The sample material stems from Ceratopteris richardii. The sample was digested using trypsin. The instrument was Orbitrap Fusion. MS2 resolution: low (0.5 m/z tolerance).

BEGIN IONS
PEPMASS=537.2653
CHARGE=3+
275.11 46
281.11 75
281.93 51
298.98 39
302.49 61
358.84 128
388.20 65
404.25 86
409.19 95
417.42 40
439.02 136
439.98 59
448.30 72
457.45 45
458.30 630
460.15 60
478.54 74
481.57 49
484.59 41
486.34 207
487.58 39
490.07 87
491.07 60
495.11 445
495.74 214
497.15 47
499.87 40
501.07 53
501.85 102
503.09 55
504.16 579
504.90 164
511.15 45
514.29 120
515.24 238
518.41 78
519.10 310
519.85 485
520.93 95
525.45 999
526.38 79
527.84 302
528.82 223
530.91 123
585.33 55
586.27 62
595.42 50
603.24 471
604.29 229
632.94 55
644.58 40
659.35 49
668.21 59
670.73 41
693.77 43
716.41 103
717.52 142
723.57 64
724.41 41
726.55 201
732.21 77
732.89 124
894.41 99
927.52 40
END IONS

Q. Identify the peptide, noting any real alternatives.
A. GTPHVEGDTLAQEQK
Certainty: confident

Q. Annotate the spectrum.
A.
504.16  b_10(2+)
603.24  y_5
495.11  y_9(2+)
515.24  y_4-NH3
604.29  y_5 iso1
486.34  y_9-H2O(2+)
726.55  y_13(2+)
717.52  y_13-H2O(2+)
358.84  y_6(2+)
530.91  b_11-H2O(2+)
514.29  y_4-H2O
716.41  y_6
894.41  b_9
409.19  y_7(2+)
404.25  y_3
585.33  y_5-H2O
275.11  y_2

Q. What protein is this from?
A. Uncharacterized protein (KP509_07G019100, A0A8T2UCG8), residues 1874 to 1888.